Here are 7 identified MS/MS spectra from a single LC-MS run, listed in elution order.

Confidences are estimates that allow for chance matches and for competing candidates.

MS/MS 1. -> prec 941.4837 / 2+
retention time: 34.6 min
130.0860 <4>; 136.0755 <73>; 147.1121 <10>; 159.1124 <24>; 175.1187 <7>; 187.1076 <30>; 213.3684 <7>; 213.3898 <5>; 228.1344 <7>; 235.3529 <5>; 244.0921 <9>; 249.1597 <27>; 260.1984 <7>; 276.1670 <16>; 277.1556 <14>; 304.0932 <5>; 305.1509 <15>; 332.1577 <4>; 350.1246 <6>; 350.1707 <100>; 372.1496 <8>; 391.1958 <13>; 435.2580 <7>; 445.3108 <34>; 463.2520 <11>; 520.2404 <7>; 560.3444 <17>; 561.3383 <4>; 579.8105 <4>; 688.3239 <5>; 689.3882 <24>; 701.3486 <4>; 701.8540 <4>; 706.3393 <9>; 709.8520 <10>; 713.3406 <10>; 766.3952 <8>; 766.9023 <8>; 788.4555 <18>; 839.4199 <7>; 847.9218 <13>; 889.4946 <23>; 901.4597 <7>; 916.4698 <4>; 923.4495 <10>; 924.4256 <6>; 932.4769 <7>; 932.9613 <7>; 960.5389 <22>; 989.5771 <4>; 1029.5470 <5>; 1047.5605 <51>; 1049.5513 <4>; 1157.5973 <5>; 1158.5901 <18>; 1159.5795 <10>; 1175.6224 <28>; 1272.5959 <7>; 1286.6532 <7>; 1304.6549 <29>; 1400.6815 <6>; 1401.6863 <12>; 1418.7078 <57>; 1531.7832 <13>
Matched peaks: y1 at 147.1121, y2 at 260.1984, y4 at 445.3108, y5 at 560.3444, y6 at 689.3882, y7 at 788.4555, y8 at 889.4946, y9 at 960.5389, y10 at 1047.5605, y11 at 1175.6224, y12 at 1304.6549, y13 at 1418.7078, y13++ at 709.8520, y14 at 1531.7832, y14++ at 766.3952, y15++ at 847.9218, b2 at 187.1076, b3 at 350.1707, b4 at 463.2520, b6 at 706.3393, y1-NH3 at 130.0860, y10-H2O at 1029.5470, y11-H2O at 1157.5973, y11-NH3 at 1158.5901, y11-NH3++ at 579.8105, y12-H2O at 1286.6532, y13-H2O at 1400.6815, y13-NH3 at 1401.6863, y13-NH3++ at 701.3486, y15-NH3++ at 839.4199, b3-H2O at 332.1577, b6-H2O at 688.3239, a2 at 159.1124, a4 at 435.2580, p-NH3++ at 932.4769, internal IN at 228.1344, internal NE at 244.0921, internal YI-CO at 249.1597, internal YI at 277.1556, internal NEQ at 372.1496, internal YIN at 391.1958, internal YINE at 520.2404, imm Y at 136.0755, y13-NH3++ isotope at 701.8540, y14++ isotope at 766.9023
Peptide matches:
* SVYINEQSATVEDGKIK selected as M+1 (0.99)
Modifications: none
Molecular formula: C81H133N21O30
Order taken from the database: S1-V2, G14-K15

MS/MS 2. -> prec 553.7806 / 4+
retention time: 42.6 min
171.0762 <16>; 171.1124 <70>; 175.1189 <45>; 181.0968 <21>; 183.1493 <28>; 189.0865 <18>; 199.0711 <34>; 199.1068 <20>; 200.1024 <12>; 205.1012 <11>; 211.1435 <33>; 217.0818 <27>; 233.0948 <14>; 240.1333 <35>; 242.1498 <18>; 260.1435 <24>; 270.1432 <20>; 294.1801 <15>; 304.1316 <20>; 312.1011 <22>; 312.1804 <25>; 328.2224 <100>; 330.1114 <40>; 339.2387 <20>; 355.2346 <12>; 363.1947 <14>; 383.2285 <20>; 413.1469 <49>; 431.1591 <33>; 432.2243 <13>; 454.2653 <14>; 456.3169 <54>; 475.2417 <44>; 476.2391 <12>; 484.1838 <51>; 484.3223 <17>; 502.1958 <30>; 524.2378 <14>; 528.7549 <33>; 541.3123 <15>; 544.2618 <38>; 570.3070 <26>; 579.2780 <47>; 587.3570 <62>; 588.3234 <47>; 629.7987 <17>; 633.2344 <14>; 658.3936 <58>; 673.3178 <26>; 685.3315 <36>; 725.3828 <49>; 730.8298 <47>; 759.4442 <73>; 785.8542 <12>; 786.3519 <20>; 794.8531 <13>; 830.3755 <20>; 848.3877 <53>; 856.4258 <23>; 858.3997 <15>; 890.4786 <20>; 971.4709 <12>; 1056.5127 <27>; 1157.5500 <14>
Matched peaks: y1 at 175.1189, y2 at 312.1804, y3 at 475.2417, y4 at 588.3234, y5 at 725.3828, y5++ at 363.1947, y6 at 856.4258, y8 at 1056.5127, y8++ at 528.7549, y9 at 1157.5500, y9++ at 579.2780, y10++ at 629.7987, y11++ at 673.3178, y12++ at 730.8298, y13++ at 794.8531, y14++ at 830.3755, b2 at 171.1124, b3 at 242.1498, y13-H2O++ at 785.8542, y13-NH3++ at 786.3519, internal APT at 270.1432, internal APTL at 383.2285
Peptide matches:
* AVAPTLAQDSTTGE[+14.0157]MHLYHR (0.85)
Modifications: methylation on E14
Molecular formula: C95H150N28O31S
Precursor mass error: +8.6 ppm
Order taken from the database: A1-V2, P4-L6, G13-E14

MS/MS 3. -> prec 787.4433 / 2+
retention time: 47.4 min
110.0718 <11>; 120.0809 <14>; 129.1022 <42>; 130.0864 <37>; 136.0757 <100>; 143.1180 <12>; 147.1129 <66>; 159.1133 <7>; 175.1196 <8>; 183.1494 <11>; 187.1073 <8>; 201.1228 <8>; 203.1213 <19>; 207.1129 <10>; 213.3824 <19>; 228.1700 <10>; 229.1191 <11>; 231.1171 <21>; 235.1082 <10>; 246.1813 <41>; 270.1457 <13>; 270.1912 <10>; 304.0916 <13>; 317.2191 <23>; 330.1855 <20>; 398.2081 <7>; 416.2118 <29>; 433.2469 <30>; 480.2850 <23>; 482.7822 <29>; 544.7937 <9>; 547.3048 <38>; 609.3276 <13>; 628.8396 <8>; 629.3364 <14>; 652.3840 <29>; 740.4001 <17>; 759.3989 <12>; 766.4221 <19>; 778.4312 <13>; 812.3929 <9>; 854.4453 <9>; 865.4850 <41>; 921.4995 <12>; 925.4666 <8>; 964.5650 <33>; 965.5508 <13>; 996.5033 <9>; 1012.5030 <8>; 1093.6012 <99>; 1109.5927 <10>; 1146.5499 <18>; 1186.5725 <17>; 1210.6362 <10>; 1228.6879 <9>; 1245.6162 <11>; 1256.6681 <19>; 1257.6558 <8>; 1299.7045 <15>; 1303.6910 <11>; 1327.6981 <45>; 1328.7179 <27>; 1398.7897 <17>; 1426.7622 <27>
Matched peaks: y1 at 147.1129, y2 at 246.1813, y3 at 317.2191, y4 at 480.2850, y5 at 609.3276, y8 at 921.4995, y12 at 1303.6910, b2 at 270.1912, b6 at 652.3840, b7 at 766.4221, b8 at 865.4850, b8++ at 433.2469, b9 at 964.5650, b9++ at 482.7822, b10 at 1093.6012, b10++ at 547.3048, b11 at 1256.6681, b11++ at 628.8396, b12 at 1327.6981, b13 at 1426.7622, y1-H2O at 129.1022, y1-NH3 at 130.0864, y2-H2O at 228.1700, y13-H2O at 1398.7897, a12 at 1299.7045, p-NH3++ at 778.4312, internal VE-CO at 201.1228, internal YA-CO at 207.1129, internal VE at 229.1191, internal YA at 235.1082, imm Y at 136.0757, b11++ isotope at 629.3364
Peptide matches:
* RIPVADNVVEYAVK selected as M+1 (0.99)
Modifications: none
Molecular formula: C71H117N19O21
Order taken from the database: R1-I2, P3-D6

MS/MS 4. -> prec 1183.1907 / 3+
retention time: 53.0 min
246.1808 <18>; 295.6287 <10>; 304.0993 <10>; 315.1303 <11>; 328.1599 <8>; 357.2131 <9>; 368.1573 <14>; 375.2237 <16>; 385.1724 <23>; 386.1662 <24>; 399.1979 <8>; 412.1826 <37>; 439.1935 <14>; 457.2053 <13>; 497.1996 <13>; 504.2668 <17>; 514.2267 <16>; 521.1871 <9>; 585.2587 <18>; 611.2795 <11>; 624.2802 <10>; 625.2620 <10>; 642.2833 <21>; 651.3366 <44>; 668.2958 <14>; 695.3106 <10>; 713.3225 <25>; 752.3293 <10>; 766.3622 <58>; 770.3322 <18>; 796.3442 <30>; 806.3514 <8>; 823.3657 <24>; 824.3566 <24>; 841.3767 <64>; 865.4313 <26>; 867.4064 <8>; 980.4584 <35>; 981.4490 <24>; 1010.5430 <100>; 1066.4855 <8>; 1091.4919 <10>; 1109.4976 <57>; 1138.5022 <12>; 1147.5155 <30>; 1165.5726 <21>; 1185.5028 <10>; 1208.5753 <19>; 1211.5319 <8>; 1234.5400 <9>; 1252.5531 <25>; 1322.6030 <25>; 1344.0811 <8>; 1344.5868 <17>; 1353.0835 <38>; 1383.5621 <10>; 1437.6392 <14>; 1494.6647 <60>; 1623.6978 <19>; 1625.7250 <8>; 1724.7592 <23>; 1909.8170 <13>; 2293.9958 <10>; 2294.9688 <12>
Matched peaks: y2 at 246.1808, y3 at 375.2237, y4 at 504.2668, y5 at 651.3366, y6 at 766.3622, y7 at 865.4313, y8 at 980.4584, y9 at 1109.4976, y10 at 1208.5753, y11 at 1322.6030, y12 at 1437.6392, y13 at 1494.6647, y14 at 1623.6978, y15 at 1724.7592, y18 at 1909.8170, y22 at 2293.9958, y22++ at 1147.5155, y26++ at 1353.0835, b4 at 386.1662, b5 at 457.2053, b6 at 585.2587, b7 at 642.2833, b8 at 713.3225, b9 at 770.3322, b10 at 841.3767, b12 at 1066.4855, b14 at 1252.5531, y3-H2O at 357.2131, y9-H2O at 1091.4919, y22-H2O++ at 1138.5022, y26-H2O++ at 1344.0811, y26-NH3++ at 1344.5868, b4-H2O at 368.1573, b5-H2O at 439.1935, b7-H2O at 624.2802, b7-NH3 at 625.2620, b8-H2O at 695.3106, b9-H2O at 752.3293, b10-H2O at 823.3657, b10-NH3 at 824.3566, b14-H2O at 1234.5400, internal QAD at 315.1303, internal AQGA at 328.1599, internal GEPT at 385.1724, internal PQGE at 412.1826, internal DFEE at 521.1871
Peptide matches:
* AQADAQGAGAPQGEPTADGGATEGDNVEDVDFEEVK selected as M+2 (0.99)
Modifications: none
Molecular formula: C145H221N41O63
Order taken from the database: A1-D4, P11-Q12, G13-E14, P15-D18, G19-A21, V35-K36

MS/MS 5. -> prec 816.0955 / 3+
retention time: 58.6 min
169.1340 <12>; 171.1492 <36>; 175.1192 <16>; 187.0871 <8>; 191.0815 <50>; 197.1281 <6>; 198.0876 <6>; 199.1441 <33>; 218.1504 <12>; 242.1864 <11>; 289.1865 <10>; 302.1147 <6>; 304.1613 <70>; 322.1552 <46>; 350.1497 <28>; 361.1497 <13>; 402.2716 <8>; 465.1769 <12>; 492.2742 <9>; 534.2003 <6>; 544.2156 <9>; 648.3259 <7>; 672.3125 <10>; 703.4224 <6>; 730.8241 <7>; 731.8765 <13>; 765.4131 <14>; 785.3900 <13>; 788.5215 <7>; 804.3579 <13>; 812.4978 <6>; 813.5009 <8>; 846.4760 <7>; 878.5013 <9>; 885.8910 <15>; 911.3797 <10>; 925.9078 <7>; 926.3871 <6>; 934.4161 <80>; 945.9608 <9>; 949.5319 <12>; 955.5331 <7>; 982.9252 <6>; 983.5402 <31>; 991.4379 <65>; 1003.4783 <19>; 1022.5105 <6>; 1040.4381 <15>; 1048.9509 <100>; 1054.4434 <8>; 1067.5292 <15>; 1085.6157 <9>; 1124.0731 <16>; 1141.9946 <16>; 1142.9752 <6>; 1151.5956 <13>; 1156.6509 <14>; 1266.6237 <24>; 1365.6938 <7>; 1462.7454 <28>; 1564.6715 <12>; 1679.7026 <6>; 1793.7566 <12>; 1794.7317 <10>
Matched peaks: y2 at 218.1504, y3 at 289.1865, y4 at 402.2716, y7 at 765.4131, y8 at 878.5013, y9 at 949.5319, y11 at 1151.5956, y12 at 1266.6237, y13 at 1365.6938, y14 at 1462.7454, y14++ at 731.8765, y18++ at 945.9608, y19++ at 1003.4783, y20++ at 1067.5292, y21++ at 1124.0731, b2 at 199.1441, b8 at 846.4760, b9 at 983.5402, b9++ at 492.2742, b19++ at 1022.5105, a2 at 171.1492, a9 at 955.5331
Peptide matches:
* VVLKDGSFHPVDSDALSFELAAK selected as M+1 (0.99)
Modifications: none
Molecular formula: C111H173N27O35
Order taken from the database: G6-F8, S13-D14, S17-E19, A22-K23

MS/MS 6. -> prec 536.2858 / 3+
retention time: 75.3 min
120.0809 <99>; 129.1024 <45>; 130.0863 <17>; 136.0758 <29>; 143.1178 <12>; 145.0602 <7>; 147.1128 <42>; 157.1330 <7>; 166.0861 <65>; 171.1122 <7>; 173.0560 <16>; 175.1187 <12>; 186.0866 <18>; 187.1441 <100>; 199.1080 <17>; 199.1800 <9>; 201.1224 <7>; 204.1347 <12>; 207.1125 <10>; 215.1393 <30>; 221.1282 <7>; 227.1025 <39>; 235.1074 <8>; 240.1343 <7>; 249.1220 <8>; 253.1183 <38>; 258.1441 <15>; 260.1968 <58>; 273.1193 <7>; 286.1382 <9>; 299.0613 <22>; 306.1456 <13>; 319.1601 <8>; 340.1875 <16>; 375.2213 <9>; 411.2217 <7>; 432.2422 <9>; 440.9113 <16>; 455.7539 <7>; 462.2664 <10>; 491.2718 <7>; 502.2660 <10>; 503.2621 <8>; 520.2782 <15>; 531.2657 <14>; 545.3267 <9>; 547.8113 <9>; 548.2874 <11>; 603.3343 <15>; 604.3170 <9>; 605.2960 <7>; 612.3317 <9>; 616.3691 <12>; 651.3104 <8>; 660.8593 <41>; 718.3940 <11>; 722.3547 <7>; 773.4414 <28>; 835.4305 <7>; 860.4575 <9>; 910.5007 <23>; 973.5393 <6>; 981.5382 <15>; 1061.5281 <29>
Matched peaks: y1 at 147.1128, y2 at 260.1968, y3 at 375.2213, y5 at 603.3343, y7 at 773.4414, y8 at 910.5007, y8++ at 455.7539, y9 at 981.5382, y9++ at 491.2718, y10++ at 547.8113, y11++ at 612.3317, y12++ at 660.8593, y12+++ at 440.9113, b2 at 173.0560, b3 at 286.1382, b10++ at 502.2660, y1-H2O at 129.1024, y1-NH3 at 130.0863, a2 at 145.0602, a3 at 258.1441, internal LPE at 340.1875, internal PEIA at 411.2217
Peptide matches:
* DGLPEIAHGIIDDLK selected as M+1 (0.99)
Modifications: none
Molecular formula: C71H116N18O24
Order taken from the database: D1-G2, G9-I10, I11-D12

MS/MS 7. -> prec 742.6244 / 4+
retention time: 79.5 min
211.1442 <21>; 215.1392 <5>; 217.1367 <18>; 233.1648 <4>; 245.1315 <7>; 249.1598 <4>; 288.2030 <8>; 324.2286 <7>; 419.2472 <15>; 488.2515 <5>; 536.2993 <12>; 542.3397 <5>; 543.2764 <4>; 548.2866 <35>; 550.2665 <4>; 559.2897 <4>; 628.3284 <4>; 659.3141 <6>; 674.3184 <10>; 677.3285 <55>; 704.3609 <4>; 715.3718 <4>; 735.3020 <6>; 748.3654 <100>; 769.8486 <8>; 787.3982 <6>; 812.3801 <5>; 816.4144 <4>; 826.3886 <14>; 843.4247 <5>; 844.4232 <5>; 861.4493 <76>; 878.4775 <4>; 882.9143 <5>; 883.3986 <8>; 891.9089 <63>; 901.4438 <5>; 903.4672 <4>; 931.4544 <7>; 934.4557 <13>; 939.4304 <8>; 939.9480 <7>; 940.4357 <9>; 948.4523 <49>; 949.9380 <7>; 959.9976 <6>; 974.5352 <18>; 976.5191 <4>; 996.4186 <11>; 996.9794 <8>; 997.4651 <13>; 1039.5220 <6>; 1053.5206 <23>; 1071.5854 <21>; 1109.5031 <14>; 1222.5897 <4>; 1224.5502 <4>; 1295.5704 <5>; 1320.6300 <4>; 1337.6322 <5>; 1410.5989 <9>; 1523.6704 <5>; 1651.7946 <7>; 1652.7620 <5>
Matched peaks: y2 at 288.2030, y3 at 419.2472, y4 at 548.2866, y5 at 677.3285, y6 at 748.3654, y7 at 861.4493, y8 at 974.5352, y9 at 1071.5854, y9++ at 536.2993, b2 at 245.1315, b4 at 488.2515, b5 at 559.2897, b6 at 674.3184, b7 at 787.3982, b8 at 844.4232, b9 at 901.4438, b16++ at 891.9089, b17++ at 948.4523, b18++ at 996.9794, b19++ at 1053.5206, b25+++ at 931.4544, y5-H2O at 659.3141, y12-NH3++ at 715.3718, b16-NH3++ at 883.3986, a2 at 217.1367, internal IP at 211.1442, internal IPL at 324.2286
Peptide matches:
* MIKDADLGGFNSDRFDIPLLAEEMLR selected as M+1 (0.99)
Modifications: none
Molecular formula: C130H208N34O41S2
Order taken from the database: M1-I2, K3-D4, F10-D16

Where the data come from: Sample organism: Maribacter sp. MAR_2009_72. The sample: strain: MAR_2009_72 (DSM 29384); material: cells; medium: HaHa_100V with 0.3 g/L casamino acids; treatment: galactose; dose: 2 g/L; time: harvest at OD600 0.25. Proteolysis: trypsin. The mass spectrometer used was Q Exactive HF, with HCD as the fragmentation method.